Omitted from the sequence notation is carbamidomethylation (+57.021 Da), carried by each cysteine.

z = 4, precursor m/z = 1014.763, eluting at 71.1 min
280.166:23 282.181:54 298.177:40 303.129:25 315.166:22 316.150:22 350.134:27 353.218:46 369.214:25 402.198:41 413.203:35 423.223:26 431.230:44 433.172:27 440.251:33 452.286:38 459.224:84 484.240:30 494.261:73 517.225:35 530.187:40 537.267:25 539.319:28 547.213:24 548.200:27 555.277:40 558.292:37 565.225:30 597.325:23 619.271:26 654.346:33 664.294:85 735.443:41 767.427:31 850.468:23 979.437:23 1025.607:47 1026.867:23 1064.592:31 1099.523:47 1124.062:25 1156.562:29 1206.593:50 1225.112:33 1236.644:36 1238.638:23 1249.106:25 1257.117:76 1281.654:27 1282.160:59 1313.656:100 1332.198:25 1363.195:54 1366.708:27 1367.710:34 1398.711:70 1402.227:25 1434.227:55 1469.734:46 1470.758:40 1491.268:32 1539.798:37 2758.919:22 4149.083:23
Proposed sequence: FDSTNVIDSPLAAVITTISYDHM[Oxidation]AQLGDTLDKIAFEK, probability 90%
Mods: oxidation on M23
Calculated monoisotopic mass: 4055.0085 Da
Matched intensity: 61%
Protein match: Dihydrofolate synthase/folylpolyglutamate synthase (Cthe_1384, A3DF87)
Residues: 149-185
Peaks accounted for:
m/z 280.166: int SPL-H2O
m/z 282.181: int PLA
m/z 298.177: int SPL
m/z 303.129: int STN
m/z 315.166: int TNV
m/z 316.150: int IDS
m/z 350.134: b(3)+
m/z 353.218: int PLAA
m/z 369.214: int SPLA
m/z 402.198: int STNV
m/z 413.203: int IDSP
m/z 423.223: y(3)+
m/z 433.172: b(4)-H2O+
m/z 452.286: int PLAAV
m/z 494.261: y(4)+
m/z 547.213: b(5)-H2O+
m/z 548.200: b(5)-NH3+
m/z 565.225: b(5)+
m/z 664.294: b(6)+
m/z 735.443: y(6)+
m/z 850.468: y(7)+
m/z 979.437: b(9)+
m/z 1064.592: y(9)+
m/z 1099.523: y(19)++
m/z 1206.593: y(21)++
m/z 1225.112: y(22)-CH4SO++
m/z 1236.644: y(11)+
m/z 1257.117: y(22)++
m/z 1281.654: y(23)-CH4SO++
m/z 1282.160: y(23)-CH4SO++ 13C
m/z 1313.656: y(23)++
m/z 1363.195: y(24)++
m/z 1366.708: y(25)-CH4SO++
m/z 1398.711: y(25)++
m/z 1402.227: y(26)-CH4SO++
m/z 1434.227: y(26)++

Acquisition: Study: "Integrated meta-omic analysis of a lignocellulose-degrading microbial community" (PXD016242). Sample details: organism: SEM1b microbial consortium (Ruminiclostridium thermocellum, Coprothermobacter proteolyticus, Methanothermobacter thermautotrophicus and others); material: cells from culture; medium: spruce cellulose medium; time: 23 h. The sample was digested using trypsin. How were the spectra acquired? On Q Exactive, using HCD.